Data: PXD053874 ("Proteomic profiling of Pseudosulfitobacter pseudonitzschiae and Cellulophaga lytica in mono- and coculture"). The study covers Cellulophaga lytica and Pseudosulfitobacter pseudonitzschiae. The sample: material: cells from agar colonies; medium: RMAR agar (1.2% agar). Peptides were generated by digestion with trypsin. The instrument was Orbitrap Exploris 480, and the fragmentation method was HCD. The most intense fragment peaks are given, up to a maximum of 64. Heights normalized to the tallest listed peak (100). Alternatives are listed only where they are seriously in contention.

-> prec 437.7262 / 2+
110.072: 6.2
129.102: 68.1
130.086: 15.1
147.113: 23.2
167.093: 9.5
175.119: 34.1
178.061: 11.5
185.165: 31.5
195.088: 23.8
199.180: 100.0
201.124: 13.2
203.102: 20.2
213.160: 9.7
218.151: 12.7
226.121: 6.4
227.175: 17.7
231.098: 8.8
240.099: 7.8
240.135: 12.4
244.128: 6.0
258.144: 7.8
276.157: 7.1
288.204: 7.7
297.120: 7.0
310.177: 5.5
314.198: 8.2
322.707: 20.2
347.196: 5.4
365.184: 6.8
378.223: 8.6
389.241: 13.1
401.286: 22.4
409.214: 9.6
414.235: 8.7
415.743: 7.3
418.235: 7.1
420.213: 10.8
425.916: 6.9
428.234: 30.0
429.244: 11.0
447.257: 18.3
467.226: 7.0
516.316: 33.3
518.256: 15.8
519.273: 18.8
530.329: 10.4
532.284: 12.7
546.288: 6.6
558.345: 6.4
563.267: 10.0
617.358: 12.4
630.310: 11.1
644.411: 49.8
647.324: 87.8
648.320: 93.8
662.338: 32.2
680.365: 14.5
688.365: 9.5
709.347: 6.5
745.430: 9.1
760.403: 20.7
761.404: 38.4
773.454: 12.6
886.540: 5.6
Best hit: GHEFIGSK (90%)
Modified residues: none
Molecular formula: C39H59N11O12
Cleavages seen: 3 of 7
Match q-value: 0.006
Protein's organism: Cellulophaga lytica
Residues the ladder does not order: E3-S7
Labelled peaks: 129.102 (y1-H2O), 662.338 (y6-H2O), 195.088 (b2), 147.113 (y1), 130.086 (y1-NH3), 680.365 (y6), 409.214 (y7 2+), 167.093 (a2), 110.072 (immonium H)